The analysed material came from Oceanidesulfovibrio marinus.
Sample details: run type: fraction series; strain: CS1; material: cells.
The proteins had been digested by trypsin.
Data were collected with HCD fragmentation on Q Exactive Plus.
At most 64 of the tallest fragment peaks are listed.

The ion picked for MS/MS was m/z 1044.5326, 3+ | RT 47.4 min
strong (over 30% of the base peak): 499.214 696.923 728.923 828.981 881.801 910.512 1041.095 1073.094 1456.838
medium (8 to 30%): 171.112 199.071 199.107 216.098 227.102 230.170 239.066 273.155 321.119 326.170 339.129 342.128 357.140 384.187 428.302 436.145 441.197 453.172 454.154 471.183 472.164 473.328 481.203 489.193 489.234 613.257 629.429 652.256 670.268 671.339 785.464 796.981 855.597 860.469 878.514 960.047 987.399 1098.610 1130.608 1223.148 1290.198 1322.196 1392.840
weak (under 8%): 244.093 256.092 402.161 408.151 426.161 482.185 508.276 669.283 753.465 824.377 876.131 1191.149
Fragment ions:
- internal PT-CO, 171.112
- internal PT, 199.107
- internal TN, 216.098
- internal PE, 227.102
- whole tag, 230.170
- internal QD, 244.093
- b3-H2O, 256.092
- internal PEV, 326.170
- internal DPE, 342.128
- b4-H2O, 357.140
- internal PTGQ, 384.187
- internal TGQD, 402.161
- y5++, 428.302
- internal DPEV, 441.197
- b5-H2O, 471.183
- b5-NH3, 472.164
- y2, 473.328
- b5, 489.193
- internal PEVY, 489.234
- internal PTGQD, 499.214
- y3, 629.429
- b7-H2O, 669.283
- b7-NH3, 670.268
- y10-CH4SO++, 696.923
- y10++, 728.923
- y11-CH4SO++, 753.465
- y11++, 785.464
- y12-CH4SO++, 796.981
- y12++, 828.981
- y5, 855.597
- y13-CH4SO++, 878.514
- y13++, 910.512
- y14++, 960.047
- b10, 987.399
- y16-CH4SO++, 1041.095
- y16++, 1073.094
- y17-CH4SO++, 1098.610
- y17++, 1130.608
- y19-CH4SO++, 1191.149
- y19++, 1223.148
- y21-CH4SO++, 1290.198
- y21++, 1322.196
- y10-CH4SO, 1392.840
- y10, 1456.838
Likeliest peptide: EGSTNPTGQDPEVYSLPEM(ox)IDILRPK(tmt)
ID confidence: very likely
Molecular formula: C133[13C]4H220N33[15N]O47S; Calculated mass: 3130.5695 Da; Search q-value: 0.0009; Stretches of unproven order: E1-N5, P6-T7, G8-Q9, P11-E12, P17-D21, P25-K26